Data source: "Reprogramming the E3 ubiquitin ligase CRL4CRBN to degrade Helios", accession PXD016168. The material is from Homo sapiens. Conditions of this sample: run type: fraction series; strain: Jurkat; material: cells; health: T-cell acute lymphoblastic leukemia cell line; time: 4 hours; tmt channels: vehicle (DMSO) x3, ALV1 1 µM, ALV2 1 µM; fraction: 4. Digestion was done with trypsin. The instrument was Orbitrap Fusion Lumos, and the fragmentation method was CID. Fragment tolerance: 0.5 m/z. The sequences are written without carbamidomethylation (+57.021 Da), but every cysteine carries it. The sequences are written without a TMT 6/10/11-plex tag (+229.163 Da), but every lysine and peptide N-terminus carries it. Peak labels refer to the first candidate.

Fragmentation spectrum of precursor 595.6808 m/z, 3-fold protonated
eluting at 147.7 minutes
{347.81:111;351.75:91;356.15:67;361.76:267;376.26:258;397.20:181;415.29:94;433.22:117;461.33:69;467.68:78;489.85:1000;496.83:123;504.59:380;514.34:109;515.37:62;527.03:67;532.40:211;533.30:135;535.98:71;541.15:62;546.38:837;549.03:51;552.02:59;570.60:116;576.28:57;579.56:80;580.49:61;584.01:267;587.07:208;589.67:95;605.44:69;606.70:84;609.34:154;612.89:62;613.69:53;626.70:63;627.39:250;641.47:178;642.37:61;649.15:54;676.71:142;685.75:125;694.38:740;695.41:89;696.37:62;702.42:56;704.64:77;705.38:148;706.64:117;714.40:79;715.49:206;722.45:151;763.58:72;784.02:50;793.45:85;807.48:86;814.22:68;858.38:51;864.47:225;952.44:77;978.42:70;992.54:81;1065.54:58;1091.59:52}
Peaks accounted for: 356.15 (y3) | 694.38 (y6) | 347.81 (y6²⁺) | 807.48 (y7) | 864.47 (y8) | 433.22 (y8²⁺) | 992.54 (y9) | 496.83 (y9²⁺) | 532.40 (y10²⁺) | 609.34 (b5) | 722.45 (b6) | 793.45 (b7) | 461.33 (b8²⁺) | 978.42 (b9) | 489.85 (b9²⁺) | 1091.59 (b10) | 546.38 (b10²⁺) | 715.49 (b13²⁺) | 784.02 (b14²⁺) | 706.64 (b13-H2O²⁺) | 695.41 (y6 iso1)
Sequences that fit:
1. APGPGLAQGLPQLHSL | 99%
PTMs: only the fixed ones
Monoisotopic mass: 1784.0148 Da
Error: +3.3 ppm
Intensity explained: 49%
Cleavages seen: 8 of 15
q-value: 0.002
Source protein: Leucine-rich repeat-containing protein 47 (LRRC47, Q8N1G4)
Species: Homo sapiens
Observed mass: 1784.021 Da
Order not fixed by the main ion series: A1-G5, P11-L13, S15-L16